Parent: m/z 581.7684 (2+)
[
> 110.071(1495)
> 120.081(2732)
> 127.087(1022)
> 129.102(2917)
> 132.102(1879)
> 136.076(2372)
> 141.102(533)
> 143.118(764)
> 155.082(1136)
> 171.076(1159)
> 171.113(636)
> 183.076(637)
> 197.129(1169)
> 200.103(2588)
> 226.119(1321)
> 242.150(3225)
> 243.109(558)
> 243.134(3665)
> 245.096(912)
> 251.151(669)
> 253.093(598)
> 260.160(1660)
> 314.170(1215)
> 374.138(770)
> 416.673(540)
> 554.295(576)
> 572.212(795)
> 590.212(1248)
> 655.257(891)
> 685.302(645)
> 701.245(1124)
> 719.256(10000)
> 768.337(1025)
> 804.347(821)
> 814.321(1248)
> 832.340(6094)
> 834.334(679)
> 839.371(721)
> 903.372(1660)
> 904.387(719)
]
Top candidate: M[Oxidation]PESEEIAQL
How sure: 0.99
Alternative assignments: -
Mods: oxidation on M1 | Chemical formula: C48H79N11O20S | Theoretical neutral mass: 1161.5224 Da | Explained intensity: 61% | Backbone bonds with an ion: 7 of 9 | Protein: CDK5 regulatory subunit-associated protein 3 (CDK5RAP3, Q96JB5) | Protein positions: 48-57 | Species: Homo sapiens | Residues the ladder does not order: M1-P2, S4-E5
Peak annotations: 132.102 is y1, 200.103 is internal AQ, 242.150 is y2-H2O, 243.134 is y2-NH3, 245.096 is b2, 260.160 is y2, 314.170 is y3-NH3, 374.138 is b3, 590.212 is b5, 655.257 is b6-CH4SO, 685.302 is internal PESEEI, 701.245 is b6-H2O, 719.256 is b6, 768.337 is b7-CH4SO, 804.347 is a7, 832.340 is b7, 903.372 is b8

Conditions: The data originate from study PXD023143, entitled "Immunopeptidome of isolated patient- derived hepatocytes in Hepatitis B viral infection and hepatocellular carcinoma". Sample origin: Homo sapiens. Conditions of this sample: extract: HLA-I bound peptides (immunoprecipitation). A protease was not used on the sample before the peptides were measured. Instrument: Orbitrap Fusion Lumos, HCD.